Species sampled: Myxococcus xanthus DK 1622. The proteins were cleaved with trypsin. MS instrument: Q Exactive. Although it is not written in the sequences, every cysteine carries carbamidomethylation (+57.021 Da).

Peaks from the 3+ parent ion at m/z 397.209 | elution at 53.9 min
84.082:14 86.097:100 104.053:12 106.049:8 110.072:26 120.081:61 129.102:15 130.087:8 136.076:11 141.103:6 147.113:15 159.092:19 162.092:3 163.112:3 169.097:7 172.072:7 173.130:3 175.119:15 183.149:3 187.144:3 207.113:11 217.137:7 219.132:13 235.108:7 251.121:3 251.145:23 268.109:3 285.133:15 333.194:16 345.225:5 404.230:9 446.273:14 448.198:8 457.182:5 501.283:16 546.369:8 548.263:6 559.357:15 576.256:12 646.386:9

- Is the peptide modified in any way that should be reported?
  Nope.

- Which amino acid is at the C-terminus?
  K = lysine.

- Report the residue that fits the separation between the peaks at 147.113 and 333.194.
  Gap 186.081: tryptophan (W), residue mass 186.079.

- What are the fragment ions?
  84.082 Imm-K-NH3, 86.097 Imm-L/I, 110.072 Imm-H, 120.081 Imm-F, 129.102 y1-H2O, 130.087 y1-NH3, 136.076 Imm-Y, 141.103 int PA-CO, 147.113 y1, 159.092 Imm-W, 169.097 int PA, 251.145 y4 2+, 285.133 b2, 333.194 y2, 404.230 y3, 448.198 b3, 501.283 y4, 548.263 a5, 576.256 b5

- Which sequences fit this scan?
  FHYAGIPAWK
Chance of being right: 99%
Another precursor seems to contribute: FSLTLGR, charge 2, m/z 397.23; its peaks: 175.119 y1, 235.108 b2, 345.225 y3, 446.273 y4, 559.357 y5, 646.386 y6